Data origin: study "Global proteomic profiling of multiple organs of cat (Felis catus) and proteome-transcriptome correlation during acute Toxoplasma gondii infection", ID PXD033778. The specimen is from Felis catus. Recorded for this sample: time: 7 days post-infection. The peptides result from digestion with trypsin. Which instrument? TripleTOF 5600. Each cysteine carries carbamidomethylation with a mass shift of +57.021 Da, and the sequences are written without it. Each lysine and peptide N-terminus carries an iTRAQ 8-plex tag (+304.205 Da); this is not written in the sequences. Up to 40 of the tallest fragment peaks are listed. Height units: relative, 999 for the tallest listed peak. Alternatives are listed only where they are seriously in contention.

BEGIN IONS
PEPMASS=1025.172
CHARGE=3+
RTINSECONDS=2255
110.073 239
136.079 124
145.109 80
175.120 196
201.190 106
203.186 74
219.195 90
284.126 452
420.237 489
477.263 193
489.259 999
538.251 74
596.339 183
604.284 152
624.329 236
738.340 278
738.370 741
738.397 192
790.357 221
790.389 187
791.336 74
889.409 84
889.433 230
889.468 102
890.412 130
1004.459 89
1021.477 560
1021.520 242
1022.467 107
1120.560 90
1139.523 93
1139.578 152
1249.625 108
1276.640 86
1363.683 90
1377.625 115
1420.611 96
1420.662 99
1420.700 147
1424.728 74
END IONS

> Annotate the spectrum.
  175.120 y1 +R
  489.259 y3 +WQ
  604.284 y4 +D
  790.357 y5 +W
  889.433 y6 +V
  1139.578 y8 +LH
  1276.640 y9 +H
  1363.683 y10 +S
  1420.700 y11 +G
  420.237 b1 +D
  477.263 b2 +G
  624.329 b3 +F
  738.370 b4 +N
  1021.477 b7 +PAD
  1120.560 b8 +V
  1004.459 b7-NH3
  596.339 a3
  284.126 internal-PAD
  110.073 imm. H

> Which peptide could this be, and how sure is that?
DGFNPADVEAGLYGSHLHVWDWQR
Probability: 99%

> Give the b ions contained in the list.
b1, b2, b3, b4, b7 and b8.

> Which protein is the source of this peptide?
Methanethiol oxidase (SELENBP1, A0ABI7Z859), residues 221 to 244.

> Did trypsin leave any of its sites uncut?
No missed sites.

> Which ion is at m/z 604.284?
m/z 604.284 corresponds to y4, i.e. the last 4 residues (DWQR), charge 1+.